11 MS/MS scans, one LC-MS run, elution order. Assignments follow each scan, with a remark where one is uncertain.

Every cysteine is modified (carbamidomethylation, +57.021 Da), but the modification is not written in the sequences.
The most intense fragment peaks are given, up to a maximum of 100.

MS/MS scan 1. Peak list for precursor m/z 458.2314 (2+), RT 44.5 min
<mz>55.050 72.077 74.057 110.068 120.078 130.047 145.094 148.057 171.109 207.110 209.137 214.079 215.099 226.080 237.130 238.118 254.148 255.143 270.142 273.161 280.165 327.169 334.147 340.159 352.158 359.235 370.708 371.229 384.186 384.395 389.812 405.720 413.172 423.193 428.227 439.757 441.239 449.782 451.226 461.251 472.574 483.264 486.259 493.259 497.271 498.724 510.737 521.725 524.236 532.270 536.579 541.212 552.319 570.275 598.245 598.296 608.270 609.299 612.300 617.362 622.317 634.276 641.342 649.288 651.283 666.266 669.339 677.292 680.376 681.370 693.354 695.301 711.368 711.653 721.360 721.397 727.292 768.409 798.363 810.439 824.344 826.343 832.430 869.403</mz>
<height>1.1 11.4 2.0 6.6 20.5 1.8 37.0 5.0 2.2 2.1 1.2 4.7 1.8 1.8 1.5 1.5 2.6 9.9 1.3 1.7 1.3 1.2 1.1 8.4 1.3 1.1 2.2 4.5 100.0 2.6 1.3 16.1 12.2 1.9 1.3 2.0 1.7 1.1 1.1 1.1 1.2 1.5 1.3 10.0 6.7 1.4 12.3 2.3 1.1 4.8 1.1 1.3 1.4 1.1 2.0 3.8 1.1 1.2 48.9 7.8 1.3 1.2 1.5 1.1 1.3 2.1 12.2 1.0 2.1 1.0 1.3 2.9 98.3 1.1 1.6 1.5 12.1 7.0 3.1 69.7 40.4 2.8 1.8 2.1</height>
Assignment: FVHVDAVE
P(correct): 0.60
Labelled peaks: [(483.264, "b4"), (532.270, "y5"), (598.296, "b5"), (641.342, "a6"), (669.339, "b6"), (768.409, "b7")]

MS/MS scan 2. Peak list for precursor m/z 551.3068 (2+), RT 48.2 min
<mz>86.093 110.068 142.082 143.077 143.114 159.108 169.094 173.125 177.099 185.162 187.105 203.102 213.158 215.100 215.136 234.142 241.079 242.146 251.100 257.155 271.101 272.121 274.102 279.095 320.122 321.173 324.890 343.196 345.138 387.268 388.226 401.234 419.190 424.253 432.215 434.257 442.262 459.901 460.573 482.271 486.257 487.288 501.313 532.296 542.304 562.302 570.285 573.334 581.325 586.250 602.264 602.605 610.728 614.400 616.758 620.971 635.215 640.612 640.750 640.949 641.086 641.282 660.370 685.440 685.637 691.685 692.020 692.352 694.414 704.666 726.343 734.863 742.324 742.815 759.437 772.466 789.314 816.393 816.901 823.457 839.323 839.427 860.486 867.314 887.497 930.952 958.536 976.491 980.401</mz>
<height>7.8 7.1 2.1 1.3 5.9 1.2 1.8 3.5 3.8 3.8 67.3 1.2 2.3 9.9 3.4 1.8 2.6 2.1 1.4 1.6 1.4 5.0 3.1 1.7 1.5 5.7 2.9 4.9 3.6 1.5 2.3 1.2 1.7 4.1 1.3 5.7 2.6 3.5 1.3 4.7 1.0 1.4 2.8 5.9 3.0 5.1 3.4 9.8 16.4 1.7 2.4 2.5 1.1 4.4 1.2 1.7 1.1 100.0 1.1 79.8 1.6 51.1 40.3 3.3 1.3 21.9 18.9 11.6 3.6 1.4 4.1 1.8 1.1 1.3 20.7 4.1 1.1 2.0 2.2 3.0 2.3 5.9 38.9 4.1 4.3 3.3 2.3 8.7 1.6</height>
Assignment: AAADSALLNVR picked at isotope +1
P(correct): 0.80
Labelled peaks: [(388.226, "y3"), (501.313, "y4"), (542.304, "precursor-NH3++"), (614.400, "y5"), (685.440, "y6"), (772.466, "y7"), (887.497, "y8"), (958.536, "y9")]

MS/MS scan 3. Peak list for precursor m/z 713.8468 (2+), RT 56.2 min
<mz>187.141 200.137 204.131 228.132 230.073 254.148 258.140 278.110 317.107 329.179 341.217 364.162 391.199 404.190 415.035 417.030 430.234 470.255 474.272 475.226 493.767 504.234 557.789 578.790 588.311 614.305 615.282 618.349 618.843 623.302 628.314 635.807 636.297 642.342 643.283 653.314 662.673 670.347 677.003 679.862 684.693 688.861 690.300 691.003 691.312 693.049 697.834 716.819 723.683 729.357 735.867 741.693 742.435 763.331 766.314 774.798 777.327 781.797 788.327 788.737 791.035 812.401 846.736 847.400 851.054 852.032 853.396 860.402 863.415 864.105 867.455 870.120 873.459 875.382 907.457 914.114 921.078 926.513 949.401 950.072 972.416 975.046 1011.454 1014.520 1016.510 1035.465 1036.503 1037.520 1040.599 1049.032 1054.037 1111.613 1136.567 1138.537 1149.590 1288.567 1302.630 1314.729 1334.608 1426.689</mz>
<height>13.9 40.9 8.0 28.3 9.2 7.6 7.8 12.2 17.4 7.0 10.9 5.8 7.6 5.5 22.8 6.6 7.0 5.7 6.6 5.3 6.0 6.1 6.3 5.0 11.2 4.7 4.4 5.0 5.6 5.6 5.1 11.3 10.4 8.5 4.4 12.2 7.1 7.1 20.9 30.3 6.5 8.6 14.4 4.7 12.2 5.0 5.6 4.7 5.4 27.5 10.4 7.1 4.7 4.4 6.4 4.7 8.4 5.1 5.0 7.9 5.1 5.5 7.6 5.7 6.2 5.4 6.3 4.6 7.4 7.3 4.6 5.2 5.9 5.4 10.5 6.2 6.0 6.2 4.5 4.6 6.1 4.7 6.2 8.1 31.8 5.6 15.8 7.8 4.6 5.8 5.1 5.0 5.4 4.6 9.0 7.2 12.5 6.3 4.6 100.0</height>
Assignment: NYIETVETLCGK
P(correct): 0.50
Labelled peaks: [(204.131, "y2"), (278.110, "b2"), (364.162, "y3"), (391.199, "b3"), (690.300, "y6-NH3"), (907.457, "y8"), (1036.503, "y9"), (1149.590, "y10"), (1426.689, "precursor")]

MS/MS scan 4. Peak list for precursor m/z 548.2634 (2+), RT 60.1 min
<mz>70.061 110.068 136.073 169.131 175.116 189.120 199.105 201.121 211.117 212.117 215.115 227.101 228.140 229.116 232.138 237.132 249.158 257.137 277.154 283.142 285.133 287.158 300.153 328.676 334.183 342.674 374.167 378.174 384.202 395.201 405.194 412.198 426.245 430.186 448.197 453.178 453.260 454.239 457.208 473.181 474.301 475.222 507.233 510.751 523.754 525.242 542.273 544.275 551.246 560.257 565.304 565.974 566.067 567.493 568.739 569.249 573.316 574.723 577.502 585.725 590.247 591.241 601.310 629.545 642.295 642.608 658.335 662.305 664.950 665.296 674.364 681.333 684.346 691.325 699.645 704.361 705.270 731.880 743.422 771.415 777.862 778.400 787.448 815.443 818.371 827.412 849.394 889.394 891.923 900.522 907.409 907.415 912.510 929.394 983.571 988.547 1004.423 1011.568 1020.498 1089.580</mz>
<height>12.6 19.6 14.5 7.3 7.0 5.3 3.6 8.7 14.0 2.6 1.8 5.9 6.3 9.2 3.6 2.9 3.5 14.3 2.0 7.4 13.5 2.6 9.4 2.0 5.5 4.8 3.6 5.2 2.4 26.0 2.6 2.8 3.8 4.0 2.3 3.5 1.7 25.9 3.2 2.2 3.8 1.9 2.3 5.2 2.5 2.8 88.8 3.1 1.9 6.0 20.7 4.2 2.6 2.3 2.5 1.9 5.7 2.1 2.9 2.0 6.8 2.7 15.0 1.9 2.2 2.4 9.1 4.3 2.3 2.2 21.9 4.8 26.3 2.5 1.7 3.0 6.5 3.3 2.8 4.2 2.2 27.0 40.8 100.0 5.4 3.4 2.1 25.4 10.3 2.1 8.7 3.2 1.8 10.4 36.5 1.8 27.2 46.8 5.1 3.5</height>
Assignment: IDALDYSELG
P(correct): 0.50
Labelled peaks: [(136.073, "imm(Y)"), (189.120, "y2"), (201.121, "a2"), (229.116, "b2"), (300.153, "b3"), (405.194, "y4"), (691.325, "b6"), (849.394, "y8-H2O"), (889.394, "b8-H2O"), (907.409, "b8")]

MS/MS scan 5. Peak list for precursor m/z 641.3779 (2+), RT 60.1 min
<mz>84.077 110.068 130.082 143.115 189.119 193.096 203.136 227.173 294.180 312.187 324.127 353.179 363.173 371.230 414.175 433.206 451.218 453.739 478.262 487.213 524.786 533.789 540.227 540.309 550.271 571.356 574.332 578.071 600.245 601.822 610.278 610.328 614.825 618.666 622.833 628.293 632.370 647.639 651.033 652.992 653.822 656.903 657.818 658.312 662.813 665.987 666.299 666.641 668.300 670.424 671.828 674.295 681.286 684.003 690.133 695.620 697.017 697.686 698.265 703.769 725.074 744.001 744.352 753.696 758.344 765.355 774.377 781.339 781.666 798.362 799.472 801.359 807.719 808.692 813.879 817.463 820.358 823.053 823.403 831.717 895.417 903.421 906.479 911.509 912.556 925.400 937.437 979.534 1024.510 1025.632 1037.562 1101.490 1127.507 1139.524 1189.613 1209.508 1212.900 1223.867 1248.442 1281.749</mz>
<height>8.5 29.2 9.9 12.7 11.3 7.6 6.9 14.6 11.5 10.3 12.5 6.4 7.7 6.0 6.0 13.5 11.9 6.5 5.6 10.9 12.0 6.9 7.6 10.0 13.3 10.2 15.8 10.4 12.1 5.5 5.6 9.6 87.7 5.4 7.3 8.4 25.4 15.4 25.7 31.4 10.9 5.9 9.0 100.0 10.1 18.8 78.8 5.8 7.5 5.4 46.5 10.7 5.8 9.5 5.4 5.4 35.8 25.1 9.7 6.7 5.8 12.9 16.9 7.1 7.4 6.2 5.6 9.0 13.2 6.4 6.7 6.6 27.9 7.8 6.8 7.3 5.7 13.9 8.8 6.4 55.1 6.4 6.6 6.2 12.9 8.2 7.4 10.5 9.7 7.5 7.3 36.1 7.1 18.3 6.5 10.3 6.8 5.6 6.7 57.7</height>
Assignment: QQILEVSLPVR
P(correct): 0.65
Labelled peaks: [(353.179, "b3-NH3"), (571.356, "y5"), (632.370, "precursor-H2O++"), (670.424, "y6"), (799.472, "y7"), (911.509, "b8"), (912.556, "y8"), (1025.632, "y9"), (1281.749, "precursor")]

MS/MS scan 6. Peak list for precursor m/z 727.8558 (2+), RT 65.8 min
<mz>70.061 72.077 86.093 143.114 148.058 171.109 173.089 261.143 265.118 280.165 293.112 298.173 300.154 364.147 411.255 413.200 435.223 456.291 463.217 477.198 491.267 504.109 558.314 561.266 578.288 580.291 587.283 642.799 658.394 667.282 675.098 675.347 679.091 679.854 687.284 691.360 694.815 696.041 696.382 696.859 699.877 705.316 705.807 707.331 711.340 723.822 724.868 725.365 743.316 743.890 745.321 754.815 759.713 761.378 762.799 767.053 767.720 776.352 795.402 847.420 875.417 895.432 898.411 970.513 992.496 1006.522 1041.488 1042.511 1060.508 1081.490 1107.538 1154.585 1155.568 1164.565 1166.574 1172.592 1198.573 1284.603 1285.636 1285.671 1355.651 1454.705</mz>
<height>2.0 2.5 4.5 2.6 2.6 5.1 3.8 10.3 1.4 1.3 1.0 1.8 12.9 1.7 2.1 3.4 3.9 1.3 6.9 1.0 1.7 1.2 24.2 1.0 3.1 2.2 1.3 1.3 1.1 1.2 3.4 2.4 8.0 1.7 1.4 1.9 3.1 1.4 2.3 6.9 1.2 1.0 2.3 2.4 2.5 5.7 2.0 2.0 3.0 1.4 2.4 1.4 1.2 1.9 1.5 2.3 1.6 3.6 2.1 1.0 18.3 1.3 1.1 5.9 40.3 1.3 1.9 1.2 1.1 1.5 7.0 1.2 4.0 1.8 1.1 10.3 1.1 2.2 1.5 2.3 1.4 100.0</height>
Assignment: no reliable match

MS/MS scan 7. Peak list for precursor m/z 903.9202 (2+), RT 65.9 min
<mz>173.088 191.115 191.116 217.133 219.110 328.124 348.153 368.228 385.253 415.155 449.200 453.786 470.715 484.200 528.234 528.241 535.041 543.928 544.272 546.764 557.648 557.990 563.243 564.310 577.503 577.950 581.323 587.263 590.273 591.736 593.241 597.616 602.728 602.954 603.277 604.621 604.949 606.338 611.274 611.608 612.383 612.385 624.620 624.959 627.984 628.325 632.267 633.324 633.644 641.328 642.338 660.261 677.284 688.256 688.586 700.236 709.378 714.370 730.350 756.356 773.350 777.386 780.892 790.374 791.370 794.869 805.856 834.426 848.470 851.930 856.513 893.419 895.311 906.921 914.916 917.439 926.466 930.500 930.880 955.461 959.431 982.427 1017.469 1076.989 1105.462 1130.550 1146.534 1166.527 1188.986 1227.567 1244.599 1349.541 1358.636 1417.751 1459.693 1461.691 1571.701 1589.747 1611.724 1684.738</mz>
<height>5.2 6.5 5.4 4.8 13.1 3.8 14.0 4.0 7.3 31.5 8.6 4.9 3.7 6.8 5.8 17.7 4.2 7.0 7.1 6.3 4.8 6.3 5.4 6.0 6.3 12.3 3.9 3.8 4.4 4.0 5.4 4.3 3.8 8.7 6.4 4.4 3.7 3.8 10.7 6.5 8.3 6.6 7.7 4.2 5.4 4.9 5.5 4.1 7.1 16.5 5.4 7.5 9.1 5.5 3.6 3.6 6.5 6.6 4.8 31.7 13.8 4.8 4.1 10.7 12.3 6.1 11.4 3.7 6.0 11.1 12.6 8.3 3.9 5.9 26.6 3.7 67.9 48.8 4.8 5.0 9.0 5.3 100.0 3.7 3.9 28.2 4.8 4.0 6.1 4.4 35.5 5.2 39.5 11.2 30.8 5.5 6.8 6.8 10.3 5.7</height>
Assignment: FAETNNLNFDLLSDHG
P(correct): 0.99
Mods: none | Elemental formula: C79H115N21O28 | From protein: Peroxiredoxin (CPM_0883, A0A1N5UCL2) | Taxon: Cuniculiplasma divulgatum | Order not shown by the fragments: F1-A2, N8-F9, D14-G16
Labelled peaks: [(191.116, "a2"), (219.110, "b2"), (328.124, "y3"), (348.153, "b3"), (415.155, "y4"), (449.200, "b4"), (528.241, "y5"), (563.243, "b5"), (641.328, "y6"), (660.261, "b6-NH3"), (677.284, "b6"), (730.350, "y13++"), (756.356, "y7"), (773.350, "b7-NH3"), (790.374, "b7"), (794.869, "y14++"), (1017.469, "y9"), (1130.550, "y10"), (1166.527, "b10"), (1227.567, "y11-NH3"), (1244.599, "y11"), (1358.636, "y12"), (1459.693, "y13"), (1461.691, "b13-H2O"), (1571.701, "y14-NH3")]

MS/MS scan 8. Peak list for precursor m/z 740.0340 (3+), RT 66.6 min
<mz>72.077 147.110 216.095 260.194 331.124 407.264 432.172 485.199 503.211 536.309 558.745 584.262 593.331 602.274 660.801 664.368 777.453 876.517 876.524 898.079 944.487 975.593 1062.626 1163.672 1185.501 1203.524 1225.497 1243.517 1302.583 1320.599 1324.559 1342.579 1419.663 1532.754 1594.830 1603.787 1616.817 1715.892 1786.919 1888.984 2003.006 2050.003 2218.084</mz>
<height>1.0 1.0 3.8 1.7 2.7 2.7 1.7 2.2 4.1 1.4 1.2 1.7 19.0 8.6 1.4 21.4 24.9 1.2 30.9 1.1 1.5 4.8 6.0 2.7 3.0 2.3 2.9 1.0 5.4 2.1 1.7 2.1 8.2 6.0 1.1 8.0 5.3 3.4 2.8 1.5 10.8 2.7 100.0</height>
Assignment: none found

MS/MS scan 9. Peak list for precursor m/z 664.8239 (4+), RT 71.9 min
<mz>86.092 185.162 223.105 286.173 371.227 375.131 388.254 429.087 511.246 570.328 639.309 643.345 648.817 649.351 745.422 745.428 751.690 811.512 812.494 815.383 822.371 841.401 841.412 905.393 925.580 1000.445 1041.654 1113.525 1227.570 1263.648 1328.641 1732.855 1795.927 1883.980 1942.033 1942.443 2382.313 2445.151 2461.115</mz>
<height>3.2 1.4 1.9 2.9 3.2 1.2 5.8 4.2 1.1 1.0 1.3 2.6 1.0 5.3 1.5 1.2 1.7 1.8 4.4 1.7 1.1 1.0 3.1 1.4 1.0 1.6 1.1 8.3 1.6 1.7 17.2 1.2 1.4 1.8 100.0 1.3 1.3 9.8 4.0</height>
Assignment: IVLDLSKDEDNFGQADLPMAVLSK + a calcium ion in place of two protons (+37.947 Da) (site open)
P(correct): 0.35
Labelled peaks: [(185.162, "a2"), (745.428, "y7"), (815.383, "y22+++"), (822.371, "y15++"), (1328.641, "precursor++")]

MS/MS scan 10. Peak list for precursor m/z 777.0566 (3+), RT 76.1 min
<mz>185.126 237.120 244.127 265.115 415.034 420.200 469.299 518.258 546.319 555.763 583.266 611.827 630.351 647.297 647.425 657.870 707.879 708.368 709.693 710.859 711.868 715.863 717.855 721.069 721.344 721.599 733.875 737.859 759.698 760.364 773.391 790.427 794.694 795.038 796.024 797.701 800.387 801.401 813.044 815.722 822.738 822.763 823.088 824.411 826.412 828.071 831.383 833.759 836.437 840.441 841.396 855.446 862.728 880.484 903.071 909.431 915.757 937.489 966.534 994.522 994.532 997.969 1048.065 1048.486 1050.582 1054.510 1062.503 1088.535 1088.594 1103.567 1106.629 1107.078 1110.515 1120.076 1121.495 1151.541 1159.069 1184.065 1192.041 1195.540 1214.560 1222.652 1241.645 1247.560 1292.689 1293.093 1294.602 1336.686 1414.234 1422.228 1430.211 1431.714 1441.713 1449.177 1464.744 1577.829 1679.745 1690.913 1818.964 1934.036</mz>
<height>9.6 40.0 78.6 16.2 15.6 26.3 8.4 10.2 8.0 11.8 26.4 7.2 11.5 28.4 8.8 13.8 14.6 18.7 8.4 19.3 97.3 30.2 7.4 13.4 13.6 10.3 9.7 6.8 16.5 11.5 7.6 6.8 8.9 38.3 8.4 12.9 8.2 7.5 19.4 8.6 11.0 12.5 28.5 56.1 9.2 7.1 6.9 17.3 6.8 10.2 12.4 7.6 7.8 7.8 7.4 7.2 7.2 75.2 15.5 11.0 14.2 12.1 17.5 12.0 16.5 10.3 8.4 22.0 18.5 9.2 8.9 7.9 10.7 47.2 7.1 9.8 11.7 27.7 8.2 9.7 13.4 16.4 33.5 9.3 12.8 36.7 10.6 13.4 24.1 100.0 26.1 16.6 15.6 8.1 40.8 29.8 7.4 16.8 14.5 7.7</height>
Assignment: no reliable match

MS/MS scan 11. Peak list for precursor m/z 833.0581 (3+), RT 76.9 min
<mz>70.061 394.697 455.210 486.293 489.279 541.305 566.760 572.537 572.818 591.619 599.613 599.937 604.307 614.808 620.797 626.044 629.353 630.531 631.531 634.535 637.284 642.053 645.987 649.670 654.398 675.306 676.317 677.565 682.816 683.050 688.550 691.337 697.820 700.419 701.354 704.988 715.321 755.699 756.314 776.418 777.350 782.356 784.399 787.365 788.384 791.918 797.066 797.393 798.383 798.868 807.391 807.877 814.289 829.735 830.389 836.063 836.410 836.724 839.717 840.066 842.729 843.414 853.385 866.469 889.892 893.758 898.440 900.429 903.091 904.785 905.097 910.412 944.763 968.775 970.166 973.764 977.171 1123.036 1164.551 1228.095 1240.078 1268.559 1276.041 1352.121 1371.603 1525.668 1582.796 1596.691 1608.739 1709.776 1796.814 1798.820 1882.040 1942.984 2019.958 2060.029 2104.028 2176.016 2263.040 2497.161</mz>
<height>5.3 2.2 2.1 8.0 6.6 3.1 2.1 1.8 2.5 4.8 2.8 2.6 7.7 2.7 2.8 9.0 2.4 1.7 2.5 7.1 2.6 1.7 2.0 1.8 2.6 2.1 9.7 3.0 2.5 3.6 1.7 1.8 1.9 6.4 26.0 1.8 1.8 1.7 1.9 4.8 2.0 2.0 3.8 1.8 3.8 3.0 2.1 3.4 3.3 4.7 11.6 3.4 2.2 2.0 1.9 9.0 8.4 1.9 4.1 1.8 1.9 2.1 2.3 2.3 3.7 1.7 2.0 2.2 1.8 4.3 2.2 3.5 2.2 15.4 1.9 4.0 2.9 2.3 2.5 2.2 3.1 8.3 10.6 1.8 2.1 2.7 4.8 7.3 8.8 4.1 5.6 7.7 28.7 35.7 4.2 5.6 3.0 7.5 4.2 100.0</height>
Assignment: FSSPELDLPVDGVMALSPDLNSR + a potassium ion in place of a proton (+37.956 Da) (site open)
P(correct): 0.35
Labelled peaks: [(394.697, "y7++"), (489.279, "y4"), (604.307, "y5"), (701.354, "y6"), (788.384, "y7"), (910.412, "y17-NH3++"), (1123.036, "y21-H2O++"), (1525.668, "b14"), (1596.691, "b15"), (1608.739, "y15"), (1709.776, "b16"), (1796.814, "b17"), (2176.016, "y20"), (2263.040, "y21"), (2497.161, "precursor")]

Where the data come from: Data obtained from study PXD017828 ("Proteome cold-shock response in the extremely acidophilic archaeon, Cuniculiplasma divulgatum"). Sample species: Cuniculiplasma divulgatum. The study asks how the acidophilic archaeon Cuniculiplasma divulgatum responds to a short cold shock. Triplicate exponential cultures grown at 37 °C were split; one half was placed at 0 °C for 3 h while the other half stayed at 37 °C, and intracellular proteomes were compared by label-free quantification. Sample conditions: strain: S5 (JCM 30642T); material: cells; medium: modified DSMZ medium 88. Digestion: trypsin.